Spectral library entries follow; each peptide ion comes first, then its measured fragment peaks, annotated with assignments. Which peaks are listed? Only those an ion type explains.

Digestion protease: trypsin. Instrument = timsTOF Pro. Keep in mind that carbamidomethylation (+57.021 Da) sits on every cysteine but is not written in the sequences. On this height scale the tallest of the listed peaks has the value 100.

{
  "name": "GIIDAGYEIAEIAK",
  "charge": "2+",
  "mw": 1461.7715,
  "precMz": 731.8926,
  "ions": [[244.090,5,"internal DAG"],[293.111,3,"internal YE"],[331.234,5,"y3"],[357.177,12,"internal IDAG"],[399.223,11,"b4"],[442.266,6,"y4-H2O"],[460.273,6,"y4"],[470.261,6,"b5"],[531.313,18,"y5"],[637.829,4,"y12-H2O++"],[644.395,22,"y6"],[646.838,14,"y12++"],[773.437,48,"y7"],[819.382,4,"b8"],[936.499,28,"y8"],[993.522,100,"y9"],[1003.513,4,"b10"],[1064.559,55,"y10"],[1179.584,73,"y11"],[1292.673,11,"y12"],[1293.672,16,"y12 M+1"]]
}
Confidence in the match: 99%

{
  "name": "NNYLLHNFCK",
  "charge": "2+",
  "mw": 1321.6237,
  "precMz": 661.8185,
  "ions": [[229.091,10,"b2"],[307.140,7,"y2"],[364.233,7,"internal LLH"],[375.131,25,"b3-NH3"],[392.155,51,"b3"],[454.209,12,"y3"],[505.235,13,"b4"],[547.777,15,"y8++"],[559.206,10,"internal HNFC"],[568.252,60,"y4"],[618.322,10,"b5"],[705.310,100,"y5"],[818.394,76,"y6"],[931.474,77,"y7"],[1016.489,7,"b8"],[1094.539,21,"y8"],[1208.581,34,"y9"],[1322.627,61,"precursor"]]
}
Confidence in the match: 99%

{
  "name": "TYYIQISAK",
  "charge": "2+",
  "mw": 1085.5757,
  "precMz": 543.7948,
  "ions": [[237.125,21,"a2"],[265.115,17,"b2"],[305.178,43,"y3"],[400.259,14,"y4-H2O"],[405.212,45,"internal YIQ"],[418.262,64,"y4"],[529.298,18,"y5-NH3"],[546.320,47,"y5"],[659.411,100,"y6"],[822.471,67,"y7"]]
}
Confidence in the match: 99%